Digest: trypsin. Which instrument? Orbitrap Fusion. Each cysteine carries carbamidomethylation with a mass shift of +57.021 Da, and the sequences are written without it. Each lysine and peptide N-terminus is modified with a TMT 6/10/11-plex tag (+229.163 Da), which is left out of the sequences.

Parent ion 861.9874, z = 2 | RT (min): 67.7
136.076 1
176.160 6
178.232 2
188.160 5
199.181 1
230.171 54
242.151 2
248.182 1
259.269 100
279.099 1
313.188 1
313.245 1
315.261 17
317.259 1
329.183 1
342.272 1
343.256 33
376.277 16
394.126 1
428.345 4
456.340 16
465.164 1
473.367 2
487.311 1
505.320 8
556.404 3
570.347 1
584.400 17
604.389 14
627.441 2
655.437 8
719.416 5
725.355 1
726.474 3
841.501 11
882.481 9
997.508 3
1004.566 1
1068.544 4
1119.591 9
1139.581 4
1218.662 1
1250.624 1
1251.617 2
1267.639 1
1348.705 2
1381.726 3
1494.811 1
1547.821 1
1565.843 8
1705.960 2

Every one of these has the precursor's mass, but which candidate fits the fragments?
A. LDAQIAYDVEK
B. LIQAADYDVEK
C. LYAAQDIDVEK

B - LIQAADYDVEK.

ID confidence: almost certain
Peak labels: 136.08 immonium Y, 230.17 intact tag, 242.15 internal IQ, 279.10 internal DY, 313.19 internal IQA, 315.26 a1, 343.26 b1, 376.28 y1, 394.13 internal DYD, 428.35 a2, 456.34 b2, 465.16 internal ADYD, 487.31 y2-H2O, 505.32 y2, 556.40 a3, 584.40 b3, 604.39 y3, 627.44 a4, 655.44 b4, 719.42 y4, 726.47 b5, 841.50 b6, 882.48 y5, 997.51 y6, 1004.57 b7, 1068.54 y7, 1119.59 b8, 1139.58 y8, 1218.66 b9, 1250.62 y9-NH3, 1267.64 y9